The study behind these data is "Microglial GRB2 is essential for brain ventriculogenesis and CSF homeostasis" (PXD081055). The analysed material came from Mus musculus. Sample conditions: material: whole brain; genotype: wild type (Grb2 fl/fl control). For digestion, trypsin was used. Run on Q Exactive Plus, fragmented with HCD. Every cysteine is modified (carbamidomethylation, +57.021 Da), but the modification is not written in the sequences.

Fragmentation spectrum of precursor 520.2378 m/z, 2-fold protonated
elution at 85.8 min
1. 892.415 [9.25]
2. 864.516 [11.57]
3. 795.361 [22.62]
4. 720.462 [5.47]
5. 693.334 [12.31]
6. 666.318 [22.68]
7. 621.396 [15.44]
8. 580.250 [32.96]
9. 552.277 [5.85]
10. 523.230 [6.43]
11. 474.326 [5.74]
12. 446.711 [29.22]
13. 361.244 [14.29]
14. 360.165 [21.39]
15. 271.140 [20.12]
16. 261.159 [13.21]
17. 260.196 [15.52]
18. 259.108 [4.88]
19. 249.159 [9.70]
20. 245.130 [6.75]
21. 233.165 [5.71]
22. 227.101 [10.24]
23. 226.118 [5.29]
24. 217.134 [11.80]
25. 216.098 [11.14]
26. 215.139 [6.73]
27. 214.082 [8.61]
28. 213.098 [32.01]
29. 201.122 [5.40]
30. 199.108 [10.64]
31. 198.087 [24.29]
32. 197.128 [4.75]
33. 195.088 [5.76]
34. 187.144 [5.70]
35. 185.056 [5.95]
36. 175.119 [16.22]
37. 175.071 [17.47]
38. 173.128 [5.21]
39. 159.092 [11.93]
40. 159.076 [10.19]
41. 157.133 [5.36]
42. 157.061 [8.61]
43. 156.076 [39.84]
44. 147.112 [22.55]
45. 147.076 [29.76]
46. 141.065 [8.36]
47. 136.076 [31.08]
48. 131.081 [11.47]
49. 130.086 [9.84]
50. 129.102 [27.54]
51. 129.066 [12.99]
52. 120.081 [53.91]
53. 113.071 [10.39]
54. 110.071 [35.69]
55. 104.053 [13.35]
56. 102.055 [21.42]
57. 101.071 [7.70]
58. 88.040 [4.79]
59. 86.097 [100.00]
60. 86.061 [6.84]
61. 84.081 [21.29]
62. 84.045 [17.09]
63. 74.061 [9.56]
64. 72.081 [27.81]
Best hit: GTGMIGYFGH - 99%
PTMs: none | Intensity explained: 46% | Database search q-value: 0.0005 | From protein: Purine-rich element-binding protein gamma (Purg, Q8R4E6) | Residues: 208-217 | Taxon: Mus musculus | Precursor neutral mass: 1038.461 Da
Matched peaks:
m/z 74.061: imm T
m/z 86.097: imm L/I
m/z 104.053: imm M
m/z 110.071: imm H
m/z 120.081: imm F
m/z 131.081: a(2)
m/z 136.076: imm Y
m/z 141.065: b(2)-H2O
m/z 156.076: y(1)
m/z 159.076: b(2)
m/z 195.088: y(2)-H2O
m/z 198.087: b(3)-H2O
m/z 213.098: y(2)
m/z 216.098: b(3)
m/z 217.134: internal-MI-CO
m/z 245.130: internal-MI
m/z 360.165: y(3)
m/z 523.230: y(4)
m/z 580.250: y(5)
m/z 693.334: y(6)